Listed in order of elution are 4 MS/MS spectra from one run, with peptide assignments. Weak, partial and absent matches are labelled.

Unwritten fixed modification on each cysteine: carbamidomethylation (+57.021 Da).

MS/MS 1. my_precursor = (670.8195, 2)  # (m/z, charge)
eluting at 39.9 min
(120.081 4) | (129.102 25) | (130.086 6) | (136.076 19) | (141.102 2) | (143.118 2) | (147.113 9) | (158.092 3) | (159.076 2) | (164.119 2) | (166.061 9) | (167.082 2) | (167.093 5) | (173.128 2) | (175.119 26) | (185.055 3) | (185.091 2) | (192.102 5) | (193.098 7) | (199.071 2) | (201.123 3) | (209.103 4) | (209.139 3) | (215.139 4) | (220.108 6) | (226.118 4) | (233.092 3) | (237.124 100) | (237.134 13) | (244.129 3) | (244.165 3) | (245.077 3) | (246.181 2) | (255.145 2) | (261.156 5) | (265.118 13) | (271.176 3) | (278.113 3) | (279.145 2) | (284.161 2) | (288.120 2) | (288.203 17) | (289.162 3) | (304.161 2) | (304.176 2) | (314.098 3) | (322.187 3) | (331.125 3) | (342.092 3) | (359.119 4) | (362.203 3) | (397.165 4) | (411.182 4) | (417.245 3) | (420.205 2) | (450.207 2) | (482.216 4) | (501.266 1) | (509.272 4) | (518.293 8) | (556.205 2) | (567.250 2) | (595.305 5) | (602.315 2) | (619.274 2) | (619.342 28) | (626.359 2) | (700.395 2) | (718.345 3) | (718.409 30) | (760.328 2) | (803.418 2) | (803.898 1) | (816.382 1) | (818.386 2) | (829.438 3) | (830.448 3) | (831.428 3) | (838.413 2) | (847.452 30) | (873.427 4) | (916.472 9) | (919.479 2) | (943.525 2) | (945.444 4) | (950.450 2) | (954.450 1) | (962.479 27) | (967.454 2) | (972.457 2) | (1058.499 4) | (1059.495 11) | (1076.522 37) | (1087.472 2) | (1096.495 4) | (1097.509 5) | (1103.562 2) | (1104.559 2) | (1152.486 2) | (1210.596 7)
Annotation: 175.12 = y1 +R | 288.20 = y2 +I | 417.25 = y3 +E | 518.29 = y4 +T | 619.34 = y5 +T | 718.41 = y6 +V | 847.45 = y7 +E | 962.48 = y8 +N[Deamidated] | 1076.52 = y9 +N | 265.12 = b2 +TY | 158.09 = y1-NH3 | 271.18 = y2-NH3 | 501.27 = y4-NH3 | 602.32 = y5-NH3 | 700.40 = y6-H2O | 829.44 = y7-H2O | 945.44 = y8-NH3 | 1059.50 = y9-NH3 | 237.12 = a2 | 173.13 = int VT-CO | 201.12 = int VT | 245.08 = int N[Deamidated]E | 278.11 = int YN | 359.12 = int NN[Deamidated]E | 136.08 = imm(Y)
ID: TYNN[Deamidated]EVTTEIR
Certainty: 0.99
Mods: deamidation on N4
Formula: C56H89N15O23
Explained intensity: 59%

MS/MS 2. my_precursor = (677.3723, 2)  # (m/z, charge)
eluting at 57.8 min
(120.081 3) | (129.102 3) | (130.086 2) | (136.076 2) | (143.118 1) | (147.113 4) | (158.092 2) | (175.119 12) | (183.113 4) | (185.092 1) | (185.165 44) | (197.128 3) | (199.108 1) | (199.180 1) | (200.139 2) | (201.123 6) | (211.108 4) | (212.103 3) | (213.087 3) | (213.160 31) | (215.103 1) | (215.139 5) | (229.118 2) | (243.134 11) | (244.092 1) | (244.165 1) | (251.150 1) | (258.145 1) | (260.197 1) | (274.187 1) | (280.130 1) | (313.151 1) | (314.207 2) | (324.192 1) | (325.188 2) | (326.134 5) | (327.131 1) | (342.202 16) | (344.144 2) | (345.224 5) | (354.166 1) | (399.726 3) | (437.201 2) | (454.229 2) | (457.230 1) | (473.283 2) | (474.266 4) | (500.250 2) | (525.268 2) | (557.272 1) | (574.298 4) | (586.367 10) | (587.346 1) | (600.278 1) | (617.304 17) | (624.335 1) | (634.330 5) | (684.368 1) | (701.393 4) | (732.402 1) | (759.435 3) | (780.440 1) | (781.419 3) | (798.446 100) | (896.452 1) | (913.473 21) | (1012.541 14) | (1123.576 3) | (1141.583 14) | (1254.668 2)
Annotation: 175.12 = y1 +R | 274.19 = y2 +V | 345.22 = y3 +A | 473.28 = y4 +Q | 586.37 = y5 +I | 701.39 = y6 +N[Deamidated] | 798.45 = y7 +P | 399.73 = y7++ | 913.47 = y8 +D | 1012.54 = y9 +V | 1141.58 = y10 +E | 1254.67 = y11 +L | 213.16 = b2 +VL | 342.20 = b3 +E | 158.09 = y1-NH3 | 684.37 = y6-NH3 | 781.42 = y7-NH3 | 896.45 = y8-NH3 | 1123.58 = y10-H2O | 324.19 = b3-H2O | 185.17 = a2 | 314.21 = a3 | 185.09 = int DP-CO | 201.12 = int EV-CO | 211.11 = int EV-H2O | 213.09 = int DP | 215.10 = int VD | 215.14 = int LE-CO | 229.12 = int EV | 243.13 = int LE | 326.13 = int EVD-H2O | 344.14 = int EVD | 454.23 = int PN[Deamidated]IQ | 457.23 = int LEVD | 525.27 = int PN[Deamidated]IQA | 624.34 = int PN[Deamidated]IQAV
ID: VLEVDPN[Deamidated]IQAVR
Certainty: 0.75
Alternative assignments: VLEVDPNIQ[Deamidated]AVR - 0.20

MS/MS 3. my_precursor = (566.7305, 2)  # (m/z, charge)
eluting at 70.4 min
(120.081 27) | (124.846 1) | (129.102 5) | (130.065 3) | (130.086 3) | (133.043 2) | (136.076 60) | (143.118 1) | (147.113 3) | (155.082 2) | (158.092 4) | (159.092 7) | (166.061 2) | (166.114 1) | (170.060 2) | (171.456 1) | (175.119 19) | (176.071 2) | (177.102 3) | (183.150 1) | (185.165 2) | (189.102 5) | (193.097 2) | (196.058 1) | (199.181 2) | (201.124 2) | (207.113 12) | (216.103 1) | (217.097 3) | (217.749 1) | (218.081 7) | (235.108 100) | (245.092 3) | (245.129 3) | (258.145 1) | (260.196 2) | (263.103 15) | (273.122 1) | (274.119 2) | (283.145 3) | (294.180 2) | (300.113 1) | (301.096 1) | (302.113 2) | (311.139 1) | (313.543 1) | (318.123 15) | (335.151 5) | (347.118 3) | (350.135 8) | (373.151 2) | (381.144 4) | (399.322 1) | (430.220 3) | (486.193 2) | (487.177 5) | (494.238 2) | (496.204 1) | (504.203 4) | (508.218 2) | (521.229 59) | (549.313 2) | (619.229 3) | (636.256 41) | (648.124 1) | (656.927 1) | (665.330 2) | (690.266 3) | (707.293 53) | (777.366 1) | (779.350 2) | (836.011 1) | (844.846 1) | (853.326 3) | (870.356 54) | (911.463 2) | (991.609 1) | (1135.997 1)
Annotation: 175.12 = y1 +R | 335.15 = y2 +C | 521.23 = y3 +W | 636.26 = y4 +D | 707.29 = y5 +A | 870.36 = y6 +Y | 263.10 = b2 +N[Deamidated]F | 158.09 = y1-NH3 | 318.12 = y2-NH3 | 504.20 = y3-NH3 | 619.23 = y4-NH3 | 690.27 = y5-NH3 | 853.33 = y6-NH3 | 245.09 = b2-H2O | 235.11 = a2 | 274.12 = int DW-CO | 283.15 = int FY-CO | 302.11 = int DW | 311.14 = int FY | 347.12 = int WC | 350.14 = int YAD | 373.15 = int ADW | 120.08 = imm(F) | 133.04 = imm(C(cam)) | 136.08 = imm(Y) | 159.09 = imm(W)
ID: N[Deamidated]FYADWCR
Certainty: 0.99
Mods: deamidation on N1
Formula: C51H65N13O15S
Explained intensity: 81%

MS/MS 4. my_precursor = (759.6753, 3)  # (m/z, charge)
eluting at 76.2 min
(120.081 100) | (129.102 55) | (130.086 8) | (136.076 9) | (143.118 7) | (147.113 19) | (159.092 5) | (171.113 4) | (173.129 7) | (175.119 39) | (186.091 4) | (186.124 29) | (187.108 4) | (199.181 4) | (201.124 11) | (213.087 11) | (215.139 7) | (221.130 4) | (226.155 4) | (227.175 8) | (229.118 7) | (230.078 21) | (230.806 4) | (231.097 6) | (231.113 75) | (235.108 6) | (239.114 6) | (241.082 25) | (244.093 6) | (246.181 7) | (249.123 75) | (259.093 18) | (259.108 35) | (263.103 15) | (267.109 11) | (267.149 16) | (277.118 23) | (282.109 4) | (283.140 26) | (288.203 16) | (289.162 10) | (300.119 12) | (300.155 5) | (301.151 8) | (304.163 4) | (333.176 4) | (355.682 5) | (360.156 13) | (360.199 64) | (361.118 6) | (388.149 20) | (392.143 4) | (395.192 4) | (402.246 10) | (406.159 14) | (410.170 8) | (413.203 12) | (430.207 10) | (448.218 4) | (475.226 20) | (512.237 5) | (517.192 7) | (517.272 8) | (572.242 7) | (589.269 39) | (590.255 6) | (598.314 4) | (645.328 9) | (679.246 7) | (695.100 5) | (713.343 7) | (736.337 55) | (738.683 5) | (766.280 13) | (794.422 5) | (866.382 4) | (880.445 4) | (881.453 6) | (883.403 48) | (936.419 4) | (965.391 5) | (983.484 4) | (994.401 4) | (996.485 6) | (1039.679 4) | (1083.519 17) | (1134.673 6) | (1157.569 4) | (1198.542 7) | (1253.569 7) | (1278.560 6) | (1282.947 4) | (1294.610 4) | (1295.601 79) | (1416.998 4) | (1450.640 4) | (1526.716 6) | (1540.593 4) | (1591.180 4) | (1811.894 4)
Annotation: 175.12 = y1 +R | 360.20 = y3 +GQ | 475.23 = y4 +D | 589.27 = y5 +N | 736.34 = y6 +F | 883.40 = y7 +F | 996.49 = y8 +L | 1083.52 = y9 +S | 1198.54 = y10 +D | 1295.60 = y11 +P | 277.12 = b2 +EF | 406.16 = b3 +E | 572.24 = y5-NH3 | 360.16 = y6-NH3++ | 866.38 = y7-NH3 | 259.11 = b2-H2O | 388.15 = b3-H2O | 517.19 = b4-H2O | 965.39 = b8-NH3 | 249.12 = a2 | 173.13 = int SL-CO | 186.12 = int GK | 201.12 = int SL | 213.09 = int PD | 226.16 = int KP | 230.08 = int ND | 231.10 = int EE-CO | 235.11 = int FN[Deamidated]-CO | 241.08 = int EE-H2O | 259.09 = int EE | 263.10 = int FN[Deamidated] | 282.11 = int PDS-H2O | 300.12 = int PDS | 301.15 = int N[Deamidated]GK | 392.14 = int EFN[Deamidated] | 413.20 = int PDSL | 448.22 = int FN[Deamidated]GK | 120.08 = imm(F)
ID: EFEEFN[Deamidated]GKPDSLFFNDGQR
Certainty: 0.99
Mods: deamidation on N6
Formula: C102H141N25O35
Explained intensity: 62%

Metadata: Organism of origin: Homo sapiens. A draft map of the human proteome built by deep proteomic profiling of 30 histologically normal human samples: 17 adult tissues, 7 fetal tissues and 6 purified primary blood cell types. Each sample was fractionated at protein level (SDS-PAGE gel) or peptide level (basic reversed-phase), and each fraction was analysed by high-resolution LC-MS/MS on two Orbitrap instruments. Sample details: clinical group: histologically normal; time: fetal; material: placenta; extract: basic reversed-phase peptide fractionation; method: basic reversed-phase fractionation, LTQ Orbitrap Elite; fraction: 02. MS2 fragmentation method: HCD.